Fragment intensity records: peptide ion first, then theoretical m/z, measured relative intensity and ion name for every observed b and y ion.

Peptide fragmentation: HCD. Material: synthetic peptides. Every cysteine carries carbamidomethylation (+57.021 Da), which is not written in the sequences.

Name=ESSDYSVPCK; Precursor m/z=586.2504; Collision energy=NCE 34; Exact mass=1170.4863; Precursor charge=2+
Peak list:
147.1128/33 [y1]
217.0819/32 [b2]
304.1139/2 [b3]
307.1435/172 [y2]
404.1962/999 [y3]
419.1409/10 [b4]
503.2646/87 [y4]
590.2966/129 [y5]
753.3600/78 [y6]
868.3869/38 [y7]
955.4189/37 [y8]
1042.4509/11 [y9]
$$$$

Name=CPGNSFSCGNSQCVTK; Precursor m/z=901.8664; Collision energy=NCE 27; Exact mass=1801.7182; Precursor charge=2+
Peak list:
147.1128/182 [y1]
248.1605/811 [y2]
315.1122/309 [b3]
429.1551/261 [b4]
507.2596/213 [y4]
516.1871/273 [b5]
821.8511/892 [y15(2+)]
1053.4452/804 [y9]
1140.4772/999 [y10]
1287.5457/746 [y11]
1374.5776/809 [y12]
1545.6421/305 [y14]
$$$$

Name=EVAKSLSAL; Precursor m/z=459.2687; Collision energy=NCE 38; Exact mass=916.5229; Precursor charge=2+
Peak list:
132.1019/999 [y1]
203.1390/243 [y2]
229.1183/97 [b2]
258.1448/3 [b5(2+)]
290.1711/30 [y3]
300.1554/23 [b3]
358.2029/33 [b7(2+)]
403.2551/6 [y4]
428.2504/25 [b4]
490.2871/4 [y5]
515.2824/45 [b5]
618.3821/41 [y6]
628.3665/12 [b6]
689.4192/61 [y7]
715.3985/22 [b7]
$$$$

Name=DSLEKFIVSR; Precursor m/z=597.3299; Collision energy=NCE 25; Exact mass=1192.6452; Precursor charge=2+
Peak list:
175.1190/117 [y1]
203.0663/120 [b2]
262.1510/140 [y2]
316.1503/177 [b3]
361.2194/224 [y3]
375.2371/112 [y6(2+)]
439.7584/211 [y7(2+)]
445.1929/336 [b4]
474.3035/315 [y4]
496.3004/501 [y8(2+)]
539.8164/970 [y9(2+)]
573.2878/55 [b5]
621.3719/999 [y5]
720.3563/143 [b6]
749.4669/567 [y6]
833.4404/86 [b7]
878.5094/362 [y7]
932.5088/64 [b8]
991.5935/52 [y8]
1019.5408/27 [b9]
$$$$